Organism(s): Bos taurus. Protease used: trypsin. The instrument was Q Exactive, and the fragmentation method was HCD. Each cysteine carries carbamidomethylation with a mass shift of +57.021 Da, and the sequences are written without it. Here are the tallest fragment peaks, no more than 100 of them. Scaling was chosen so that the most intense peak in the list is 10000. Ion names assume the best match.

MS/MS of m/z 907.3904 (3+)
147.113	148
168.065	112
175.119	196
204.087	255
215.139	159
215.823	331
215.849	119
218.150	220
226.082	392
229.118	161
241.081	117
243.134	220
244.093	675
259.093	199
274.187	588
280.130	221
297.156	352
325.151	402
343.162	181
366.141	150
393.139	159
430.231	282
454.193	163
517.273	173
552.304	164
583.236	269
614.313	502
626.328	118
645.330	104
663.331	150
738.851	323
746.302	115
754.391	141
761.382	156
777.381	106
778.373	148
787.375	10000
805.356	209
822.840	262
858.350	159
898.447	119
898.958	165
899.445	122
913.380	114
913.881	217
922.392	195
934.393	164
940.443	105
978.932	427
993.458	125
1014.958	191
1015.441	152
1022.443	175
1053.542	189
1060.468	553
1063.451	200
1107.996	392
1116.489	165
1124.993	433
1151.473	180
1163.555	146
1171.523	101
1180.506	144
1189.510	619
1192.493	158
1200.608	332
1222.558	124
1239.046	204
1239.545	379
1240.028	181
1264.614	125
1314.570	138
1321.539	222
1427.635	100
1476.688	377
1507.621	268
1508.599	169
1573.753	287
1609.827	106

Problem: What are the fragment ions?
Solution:
y1 +R	175.119
y2 +V	274.187
y4 +QD	517.273
y5 +Q	645.330
y6 +C	805.356
y7 +E	934.393
y8 +E	1063.451
y9 +E	1192.493
y10 +E	1321.539
y11 +W	1507.621
y12++ +H	822.840
y13++ +A	858.350
y14++ +Q	922.392
y15++ +L	978.932
y16++ +Y	1060.468
y17++ +E	1124.993
y18++ +E	1189.510
y19++ +V	1239.046
b2 +EN	244.093
b3 +V	343.162
y14-H2O++	913.380
y14-NH3++	913.881
y17-NH3++	1116.489
y18-H2O++	1180.506
b2-H2O	226.082
b3-H2O	325.151
b4-H2O	454.193
b5-H2O	583.236
b6-H2O	746.302
y19++ isotope	1239.545

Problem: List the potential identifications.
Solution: ENVEEYLQAHWEEEECQQDVR
Match probability: 99%
Probable co-eluting peptide: FLLDHQGELFPSPDAK, charge 2, m/z 907.46; its peaks: y1 147.113, y2 218.150, y4 430.231, y6 614.313, b5 626.328, b6 754.391, y7 761.382, b9 1053.542, b10 1200.608